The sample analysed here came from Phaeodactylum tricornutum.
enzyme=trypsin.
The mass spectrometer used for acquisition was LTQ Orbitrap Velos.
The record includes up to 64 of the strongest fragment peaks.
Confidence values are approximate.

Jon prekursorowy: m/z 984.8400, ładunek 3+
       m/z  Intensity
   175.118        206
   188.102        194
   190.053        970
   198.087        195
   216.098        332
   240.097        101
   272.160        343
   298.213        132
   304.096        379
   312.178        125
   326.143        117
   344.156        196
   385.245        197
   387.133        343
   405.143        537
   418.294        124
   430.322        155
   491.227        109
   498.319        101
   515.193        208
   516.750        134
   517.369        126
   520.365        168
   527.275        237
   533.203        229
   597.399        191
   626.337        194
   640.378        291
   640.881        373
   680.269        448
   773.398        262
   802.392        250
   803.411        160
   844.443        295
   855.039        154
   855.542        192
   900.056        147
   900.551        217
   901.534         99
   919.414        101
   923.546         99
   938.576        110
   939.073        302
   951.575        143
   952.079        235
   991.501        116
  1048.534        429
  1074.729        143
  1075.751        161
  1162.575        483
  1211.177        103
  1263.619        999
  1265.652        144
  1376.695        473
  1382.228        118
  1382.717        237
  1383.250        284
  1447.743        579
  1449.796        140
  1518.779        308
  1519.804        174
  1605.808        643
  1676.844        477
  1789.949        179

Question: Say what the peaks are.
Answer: y1 +R 175.118, y2 +H 312.178, y4 +NT 527.275, y5 +V 626.337, y6 +F 773.398, y7 +A 844.443, y8 +F 991.501, y9 +G 1048.534, y10 +N 1162.575, y11 +T 1263.619, y12 +I 1376.695, y13 +A 1447.743, y14 +A 1518.779, y15 +S 1605.808, y15^2 803.411, y16 +A 1676.844, y17 +L 1789.949, y26^2 1382.228, b1 +(+42.01)-M(+15.99) 190.053, b2 +N 304.096, b3 +T 405.143, b4 +Q 533.203, b5 +F 680.269, b2-CH4SO 240.097, b3-H2O 387.133, b4-H2O 515.193, int(NT-CO) 188.102, int(NT-H2O) 198.087, int(NT) 216.098, int(SAL) 272.160, int(ALL) 298.213, int(NTQ-H2O) 326.143, int(NTQ) 344.156, int(SALL) 385.245, int(NTQF) 491.227

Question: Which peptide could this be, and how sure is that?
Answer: {"(+42.01)-M(+15.99)NTQFVSALLLASAAITNGFAFVNTHR": 0.99}